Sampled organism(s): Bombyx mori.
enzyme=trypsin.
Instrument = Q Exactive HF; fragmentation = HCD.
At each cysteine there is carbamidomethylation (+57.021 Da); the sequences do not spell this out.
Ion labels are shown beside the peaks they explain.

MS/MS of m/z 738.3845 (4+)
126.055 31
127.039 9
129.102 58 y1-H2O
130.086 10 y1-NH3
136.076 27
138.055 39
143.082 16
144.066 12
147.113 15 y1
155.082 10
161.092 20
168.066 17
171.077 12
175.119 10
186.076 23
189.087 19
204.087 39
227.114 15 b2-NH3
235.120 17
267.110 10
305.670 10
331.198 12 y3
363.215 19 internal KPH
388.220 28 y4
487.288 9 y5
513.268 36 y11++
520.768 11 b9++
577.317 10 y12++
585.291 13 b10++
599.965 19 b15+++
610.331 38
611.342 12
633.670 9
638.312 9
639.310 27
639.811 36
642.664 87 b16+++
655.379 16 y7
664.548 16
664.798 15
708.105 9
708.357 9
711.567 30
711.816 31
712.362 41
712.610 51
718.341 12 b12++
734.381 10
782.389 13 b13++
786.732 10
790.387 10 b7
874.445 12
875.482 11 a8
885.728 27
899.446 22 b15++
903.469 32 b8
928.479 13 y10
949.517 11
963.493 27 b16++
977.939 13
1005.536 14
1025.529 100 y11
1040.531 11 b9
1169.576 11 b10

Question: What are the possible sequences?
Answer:
- SRPSNFTLHEHEKPHKPGESPAVGPSK: 0.99

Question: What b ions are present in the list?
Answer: b7, b8, b9, b10, b12, b13, b15 and b16.

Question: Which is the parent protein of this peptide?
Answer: Eukaryotic translation initiation factor 2A (A0A8R2AJV1), residues 447 to 473.

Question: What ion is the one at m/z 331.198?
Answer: Assignment for m/z 331.198: y3, i.e. the last 3 residues (PSK), charge 1+.

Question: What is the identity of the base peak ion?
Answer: m/z 1025.529 corresponds to y11, i.e. the last 11 residues (PGESPAVGPSK), charge 1+.